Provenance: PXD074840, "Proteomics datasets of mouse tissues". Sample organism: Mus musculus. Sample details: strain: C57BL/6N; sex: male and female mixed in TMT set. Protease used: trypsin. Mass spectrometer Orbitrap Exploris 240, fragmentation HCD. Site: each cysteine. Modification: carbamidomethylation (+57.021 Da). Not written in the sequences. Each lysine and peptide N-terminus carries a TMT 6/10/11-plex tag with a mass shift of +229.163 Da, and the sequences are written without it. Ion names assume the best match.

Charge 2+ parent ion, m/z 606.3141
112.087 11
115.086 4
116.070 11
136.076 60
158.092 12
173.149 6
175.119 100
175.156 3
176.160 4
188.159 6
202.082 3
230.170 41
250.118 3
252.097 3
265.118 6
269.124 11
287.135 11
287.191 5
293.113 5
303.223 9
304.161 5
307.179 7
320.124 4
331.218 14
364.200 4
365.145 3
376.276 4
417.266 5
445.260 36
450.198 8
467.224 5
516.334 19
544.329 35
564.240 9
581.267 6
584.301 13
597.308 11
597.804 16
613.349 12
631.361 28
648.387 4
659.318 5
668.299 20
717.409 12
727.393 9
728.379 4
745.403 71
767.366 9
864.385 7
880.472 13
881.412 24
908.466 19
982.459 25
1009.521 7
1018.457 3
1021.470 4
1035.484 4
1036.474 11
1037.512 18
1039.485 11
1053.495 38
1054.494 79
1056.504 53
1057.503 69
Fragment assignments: 175.119: y1; 745.403: b5; 136.076: imm(Y); 230.170: whole tag; 445.260: b2; 544.329: b3; 631.361: b4; 881.412: y7; 668.299: y5; 908.466: b6; 516.334: a3; 1037.512: b7; 597.804: precursor-17^2; 331.218: b1; 880.472: a6; 158.092: y1-17; 613.349: b4-18; 717.409: a5; 597.308: precursor-18^2; 287.135: y2-17; 112.087: imm(R-17); 303.223: a1; 767.366: y6; 727.393: b5-18; 564.240: y4-17; 450.198: y3-17; 1009.521: a7; 864.385: y7-17; 581.267: y4; 265.118: YE-28 internal; 467.224: y3; 293.113: YE internal; 417.266: a2; 304.161: y2; 728.379: b5-17; 365.145: SNY internal; 202.082: SN internal
Candidates, best first:
1. TNVSNYER [confident, 99%]
Modifications: only the fixed ones
Bond coverage: 7 of 7
Taxon: Mus musculus
Order not shown by the fragments: none